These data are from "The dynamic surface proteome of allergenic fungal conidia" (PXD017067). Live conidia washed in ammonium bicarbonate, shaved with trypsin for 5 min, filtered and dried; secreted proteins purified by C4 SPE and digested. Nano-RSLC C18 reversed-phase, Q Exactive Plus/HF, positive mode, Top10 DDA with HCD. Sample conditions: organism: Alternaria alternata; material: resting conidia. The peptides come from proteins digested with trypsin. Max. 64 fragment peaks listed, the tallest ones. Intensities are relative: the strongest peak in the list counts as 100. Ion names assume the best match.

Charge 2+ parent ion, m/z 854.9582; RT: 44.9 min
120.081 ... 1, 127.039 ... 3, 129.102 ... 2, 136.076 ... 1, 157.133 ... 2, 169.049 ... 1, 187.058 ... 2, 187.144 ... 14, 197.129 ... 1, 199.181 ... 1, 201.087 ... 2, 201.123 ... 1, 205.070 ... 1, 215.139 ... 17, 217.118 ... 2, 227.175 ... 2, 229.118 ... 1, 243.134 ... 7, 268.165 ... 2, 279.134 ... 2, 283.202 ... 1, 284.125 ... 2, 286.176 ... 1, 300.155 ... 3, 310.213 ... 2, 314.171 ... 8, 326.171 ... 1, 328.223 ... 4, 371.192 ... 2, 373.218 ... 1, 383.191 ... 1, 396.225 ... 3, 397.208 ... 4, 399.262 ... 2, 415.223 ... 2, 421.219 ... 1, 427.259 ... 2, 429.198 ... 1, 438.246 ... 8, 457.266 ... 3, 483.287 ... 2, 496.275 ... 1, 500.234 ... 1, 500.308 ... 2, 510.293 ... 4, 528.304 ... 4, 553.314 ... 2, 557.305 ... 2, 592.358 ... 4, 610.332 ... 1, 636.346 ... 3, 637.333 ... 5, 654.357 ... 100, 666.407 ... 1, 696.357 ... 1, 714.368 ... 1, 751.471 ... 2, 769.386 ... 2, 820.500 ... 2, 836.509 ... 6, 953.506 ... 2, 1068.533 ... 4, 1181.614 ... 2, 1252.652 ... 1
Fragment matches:
217.118,y2 +PT
373.218,y3 +R
557.305,y5 +PS
654.357,y6 +P
769.386,y7 +D
953.506,y9 +AI
1068.533,y10 +D
1181.614,y11 +I
1252.652,y12 +A
215.139,b2 +TL
328.223,b3 +L
457.266,b4 +E
528.304,b5 +A
636.346,y6-H2O
637.333,y6-NH3
197.129,b2-H2O
310.213,b3-H2O
510.293,b5-H2O
187.144,a2
500.308,a5
199.181,int LL-CO
201.087,int EA
201.123,int ID-CO
227.175,int LL
229.118,int ID
243.134,int LE
300.155,int AID
314.171,int LEA
326.171,int IDP
371.192,int AIDA
397.208,int AIDP
429.198,int EAID
438.246,int PPSR
Leading candidate: TLLEAIDAIDPPSRPT
Probability correct: 99%
Runners-up: none close
Modified residues: none
Formula: C75H125N19O26
Bonds covered: 11 of 15
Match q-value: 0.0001
Precursor neutral mass: 1707.902 Da